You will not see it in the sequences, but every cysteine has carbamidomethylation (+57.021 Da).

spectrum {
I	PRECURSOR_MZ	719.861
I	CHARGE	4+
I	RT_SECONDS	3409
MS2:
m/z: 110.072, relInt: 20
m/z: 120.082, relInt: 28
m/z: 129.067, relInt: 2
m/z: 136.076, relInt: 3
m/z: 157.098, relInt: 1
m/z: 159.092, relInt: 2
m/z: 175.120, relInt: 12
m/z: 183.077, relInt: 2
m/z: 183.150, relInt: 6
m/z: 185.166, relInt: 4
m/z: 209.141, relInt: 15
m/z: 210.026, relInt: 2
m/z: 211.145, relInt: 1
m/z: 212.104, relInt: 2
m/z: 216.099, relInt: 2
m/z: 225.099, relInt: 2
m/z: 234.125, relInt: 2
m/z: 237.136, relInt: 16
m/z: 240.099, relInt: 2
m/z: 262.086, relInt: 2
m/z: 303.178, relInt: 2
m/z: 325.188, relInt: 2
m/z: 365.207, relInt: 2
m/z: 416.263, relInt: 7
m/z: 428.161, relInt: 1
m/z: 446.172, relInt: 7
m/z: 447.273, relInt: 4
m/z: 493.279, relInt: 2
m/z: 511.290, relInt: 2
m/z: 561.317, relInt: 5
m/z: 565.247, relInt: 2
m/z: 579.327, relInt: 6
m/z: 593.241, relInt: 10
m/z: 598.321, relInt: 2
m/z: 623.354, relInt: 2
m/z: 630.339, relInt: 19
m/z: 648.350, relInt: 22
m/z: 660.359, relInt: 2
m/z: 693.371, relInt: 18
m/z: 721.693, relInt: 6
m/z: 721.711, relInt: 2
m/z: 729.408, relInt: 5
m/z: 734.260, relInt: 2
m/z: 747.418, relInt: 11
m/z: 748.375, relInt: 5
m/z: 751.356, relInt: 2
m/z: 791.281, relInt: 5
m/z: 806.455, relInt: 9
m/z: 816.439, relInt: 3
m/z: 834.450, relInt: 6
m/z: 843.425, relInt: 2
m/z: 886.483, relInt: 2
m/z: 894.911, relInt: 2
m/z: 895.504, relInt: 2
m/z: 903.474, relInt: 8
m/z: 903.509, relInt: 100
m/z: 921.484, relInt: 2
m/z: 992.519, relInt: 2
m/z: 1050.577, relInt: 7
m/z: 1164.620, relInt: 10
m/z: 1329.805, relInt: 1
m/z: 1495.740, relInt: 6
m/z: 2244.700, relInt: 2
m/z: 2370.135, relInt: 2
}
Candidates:
- HVPLGGSVSSASSTNPSM(ox)NFPINYLQR (99%)
PTMs: oxidation on M18
Molecular formula: C124H194N36O41S
From protein: Helicase ARIP4 (RAD54L2, Q9Y4B4)
Measured neutral mass: 2875.415 Da
Peak identities: immonium H at 110.07, immonium F at 120.08, immonium Y at 136.08, y1 at 175.12, internal-PL-CO at 183.15, a2 at 209.14, internal-PL at 211.15, internal-NP at 212.10, internal-TN at 216.10, b2 at 237.14, internal-M(ox)N at 262.09, y2 at 303.18, internal-PIN at 325.19, b8-H2O++ at 365.21, y3 at 416.26, internal-NPSM(ox) at 446.17, b4 at 447.27, internal-PLGGSV at 511.29, b6 at 561.32, y4 at 579.33, internal-PSM(ox)NF at 593.24, b7-H2O at 630.34, b7 at 648.35, y5 at 693.37, b8-H2O at 729.41, b8 at 747.42, y12++ at 748.38, y6 at 806.46, b9-H2O at 816.44, b9 at 834.45, y7-NH3 at 886.48, b10-H2O at 903.47, y7 at 903.51, b10 at 921.48, b11 at 992.52, y8 at 1050.58, y9 at 1164.62, y12 at 1495.74

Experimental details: Source organism: Homo sapiens. The sample was digested using trypsin. Fragmented by HCD.